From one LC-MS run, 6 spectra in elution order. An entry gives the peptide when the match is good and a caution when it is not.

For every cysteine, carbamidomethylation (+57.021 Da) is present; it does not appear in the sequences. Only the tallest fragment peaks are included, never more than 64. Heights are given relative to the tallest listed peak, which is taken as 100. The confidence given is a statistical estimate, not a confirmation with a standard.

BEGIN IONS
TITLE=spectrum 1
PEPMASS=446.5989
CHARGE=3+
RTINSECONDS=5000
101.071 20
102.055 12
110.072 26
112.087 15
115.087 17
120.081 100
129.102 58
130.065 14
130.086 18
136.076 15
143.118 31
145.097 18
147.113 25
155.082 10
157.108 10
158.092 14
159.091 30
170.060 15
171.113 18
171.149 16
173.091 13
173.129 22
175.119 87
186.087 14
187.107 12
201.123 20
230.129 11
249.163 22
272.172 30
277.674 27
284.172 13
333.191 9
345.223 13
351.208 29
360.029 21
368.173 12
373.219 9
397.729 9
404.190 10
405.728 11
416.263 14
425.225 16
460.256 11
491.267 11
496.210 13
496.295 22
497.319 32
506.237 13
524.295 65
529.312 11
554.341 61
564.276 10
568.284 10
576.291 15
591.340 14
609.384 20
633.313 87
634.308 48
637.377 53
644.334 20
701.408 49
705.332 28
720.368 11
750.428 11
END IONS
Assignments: R-NH3 immonium 112.087, F immonium 120.081, y1-H2O 157.108, y1-NH3 158.092, y1 175.119, y4 2+ 249.163, y2 272.172, y5 2+ 277.674, y6 2+ 351.208, b5 425.225, a6 496.295, y4 497.319, b6 524.295, y5 554.341, y12 2+ 591.340, a7 609.384, b7 637.377, y6 701.408
Top hit: RPGGGVIFGPKPR
Chance of being right: 0.99

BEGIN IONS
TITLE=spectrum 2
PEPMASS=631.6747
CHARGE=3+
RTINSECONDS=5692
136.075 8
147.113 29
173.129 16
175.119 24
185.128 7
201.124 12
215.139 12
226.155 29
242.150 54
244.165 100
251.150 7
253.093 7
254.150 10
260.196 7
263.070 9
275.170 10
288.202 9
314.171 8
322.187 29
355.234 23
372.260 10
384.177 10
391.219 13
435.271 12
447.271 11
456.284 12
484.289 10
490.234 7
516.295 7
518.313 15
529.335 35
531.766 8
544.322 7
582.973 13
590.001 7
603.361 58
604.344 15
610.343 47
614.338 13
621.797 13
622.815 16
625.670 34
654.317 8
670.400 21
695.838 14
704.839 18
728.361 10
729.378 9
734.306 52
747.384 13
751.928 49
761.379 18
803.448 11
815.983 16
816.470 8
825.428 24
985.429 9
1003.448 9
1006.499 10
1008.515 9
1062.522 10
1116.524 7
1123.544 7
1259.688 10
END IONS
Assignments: Y immonium 136.075, y1 147.113, y2-H2O 226.155, y2 244.165, b2 263.070, y3-NH3 355.234, y3 372.260, b6 2+ 384.177, y14 3+ 544.322, p-CH4SO 3+ 610.343, p-H2O 3+ 625.670, b11 2+ 654.317, y12 2+ 670.400, b12-H2O 2+ 695.838, b12 2+ 704.839, y13 2+ 751.928, b13 2+ 761.379, y7 803.448, y14 2+ 815.983, b14 2+ 825.428
Top hit: M(ox)N(deam)KYGRPLLGCTIKPK
Chance of being right: 0.99

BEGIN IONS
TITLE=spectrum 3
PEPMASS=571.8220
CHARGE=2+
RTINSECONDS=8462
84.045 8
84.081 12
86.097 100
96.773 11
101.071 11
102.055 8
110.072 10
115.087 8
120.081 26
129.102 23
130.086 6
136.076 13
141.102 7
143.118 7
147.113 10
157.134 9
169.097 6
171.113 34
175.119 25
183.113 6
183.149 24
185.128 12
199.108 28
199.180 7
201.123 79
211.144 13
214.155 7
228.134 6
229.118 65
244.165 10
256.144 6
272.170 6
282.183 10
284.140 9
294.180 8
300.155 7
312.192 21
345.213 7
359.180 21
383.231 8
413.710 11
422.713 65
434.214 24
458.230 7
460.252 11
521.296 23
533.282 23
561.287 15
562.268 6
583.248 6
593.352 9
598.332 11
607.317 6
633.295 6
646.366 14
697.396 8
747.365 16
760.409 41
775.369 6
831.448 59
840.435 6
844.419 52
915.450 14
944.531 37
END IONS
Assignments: L/I immonium 86.097, a2 171.113, y1 175.119, b2 199.108, internal-PLA 282.183, b3-H2O 294.180, b3 312.192, y2-H2O 359.180, b4 383.231, y3 434.214, y9 2+ 521.296, y4 533.282, y5 646.366, y6 760.409, y7 831.448, y8 944.531
Top hit: TPLANLVGW(ox)R
Chance of being right: 0.75
Other contenders: something unlisted (prob. 0.25)

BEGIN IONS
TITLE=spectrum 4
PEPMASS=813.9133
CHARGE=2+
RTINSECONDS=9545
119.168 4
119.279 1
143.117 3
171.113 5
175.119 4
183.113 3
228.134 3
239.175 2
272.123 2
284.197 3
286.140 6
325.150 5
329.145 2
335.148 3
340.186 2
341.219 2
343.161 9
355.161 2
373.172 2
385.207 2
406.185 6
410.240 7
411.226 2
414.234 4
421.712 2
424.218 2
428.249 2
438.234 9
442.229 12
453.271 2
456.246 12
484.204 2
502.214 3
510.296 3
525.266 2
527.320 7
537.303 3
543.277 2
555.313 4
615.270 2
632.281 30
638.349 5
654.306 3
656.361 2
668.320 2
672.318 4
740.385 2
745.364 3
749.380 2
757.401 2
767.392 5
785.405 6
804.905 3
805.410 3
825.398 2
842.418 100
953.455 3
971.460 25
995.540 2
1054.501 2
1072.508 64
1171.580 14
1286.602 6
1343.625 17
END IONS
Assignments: a2 143.117, b2 171.113, y1 175.119, internal-GIG 228.134, internal-GDV 272.123, b3 284.197, internal-IGD 286.140, y2 335.148, internal-EPL 340.186, b4 341.219, internal-GIGD 343.161, internal-GDVT 373.172, internal-IGDV 385.207, y3 406.185, internal-LPQ(deam)A 411.226, y7 2+ 421.712, a5 428.249, b5-H2O 438.234, b5 456.246, a6 527.320, b6-H2O 537.303, b6 555.313, y5 632.281, b7-H2O 638.349, b7 656.361, y12 2+ 672.318, y6 745.364, b8-H2O 767.392, b8 785.405, p-H2O 2+ 804.905, p-H2O 2+ iso1 805.410, y7-NH3 825.398, y7 842.418, y8-H2O 953.455, y8 971.460, b10 995.540, y9-H2O 1054.501, y9 1072.508, y10 1171.580, y11 1286.602, y12 1343.625
Top hit: LGIGDVTEPLPQ(deam)ACR
Chance of being right: 0.98

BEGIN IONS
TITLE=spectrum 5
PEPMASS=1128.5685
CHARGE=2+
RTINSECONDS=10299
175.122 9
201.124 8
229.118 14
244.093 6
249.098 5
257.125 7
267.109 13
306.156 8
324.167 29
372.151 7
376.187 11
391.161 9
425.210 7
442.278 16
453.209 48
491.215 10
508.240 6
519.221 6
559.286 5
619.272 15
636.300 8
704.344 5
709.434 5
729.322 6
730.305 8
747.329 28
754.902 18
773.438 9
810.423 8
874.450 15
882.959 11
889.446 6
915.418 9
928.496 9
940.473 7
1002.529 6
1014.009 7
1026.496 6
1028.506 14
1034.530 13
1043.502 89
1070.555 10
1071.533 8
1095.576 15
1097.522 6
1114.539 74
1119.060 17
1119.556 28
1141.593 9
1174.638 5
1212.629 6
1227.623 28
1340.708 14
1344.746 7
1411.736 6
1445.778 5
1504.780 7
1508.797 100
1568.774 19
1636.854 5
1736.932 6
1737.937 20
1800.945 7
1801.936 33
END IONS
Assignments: y1 175.122, b3-H2O 306.156, b3 324.167, y4 442.278, b4 453.209, y7-CH4SO 709.434, y7 773.438, y19 2+ 1034.530, p-CH4SO 2+ 1095.576, p-NH3 2+ 1119.060, p-NH3 2+ iso1 1119.556, y17-CH4SO 1737.937, y17 1801.936
Top hit: SVHEPMQ(deam)TGITAIDAM(ox)IPIGR picked at isotope +2
Chance of being right: 0.60
Other contenders: something unlisted (prob. 0.40)

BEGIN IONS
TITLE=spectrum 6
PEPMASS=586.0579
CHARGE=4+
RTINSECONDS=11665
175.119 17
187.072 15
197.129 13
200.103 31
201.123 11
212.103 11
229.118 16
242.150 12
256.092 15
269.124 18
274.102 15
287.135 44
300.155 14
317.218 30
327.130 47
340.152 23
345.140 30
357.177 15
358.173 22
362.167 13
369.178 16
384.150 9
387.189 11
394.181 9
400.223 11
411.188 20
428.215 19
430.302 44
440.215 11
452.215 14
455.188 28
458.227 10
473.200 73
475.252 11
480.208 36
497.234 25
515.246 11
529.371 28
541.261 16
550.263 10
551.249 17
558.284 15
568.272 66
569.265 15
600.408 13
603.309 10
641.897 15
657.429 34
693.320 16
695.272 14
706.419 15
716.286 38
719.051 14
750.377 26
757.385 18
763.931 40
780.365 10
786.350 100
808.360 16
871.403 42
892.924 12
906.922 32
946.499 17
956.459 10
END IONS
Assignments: b2 187.072, internal-LGA 242.150, a3 274.102, y3 317.218, internal-AGDL 357.177, y4 430.302, y5 529.371, y6 600.408, y13 2+ 641.897, y7 657.429, y14 2+ 706.419, b6 716.286, y20 3+ 719.051, y21 3+ 757.385, y15 2+ 763.931, b14 2+ 786.350, b16 2+ 871.403, b17 2+ 906.922, b18 2+ 956.459
Top hit: ADDREEVDQ(deam)LRAGDLGAVLGLK
Chance of being right: 0.98

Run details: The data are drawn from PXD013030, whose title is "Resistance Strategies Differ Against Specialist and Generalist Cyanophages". Recorded for this sample: organism: Synechococcus; treatment: cyanophage infection. The protease here was trypsin. Fragmentation was carried out by HCD, with Q Exactive as the instrument.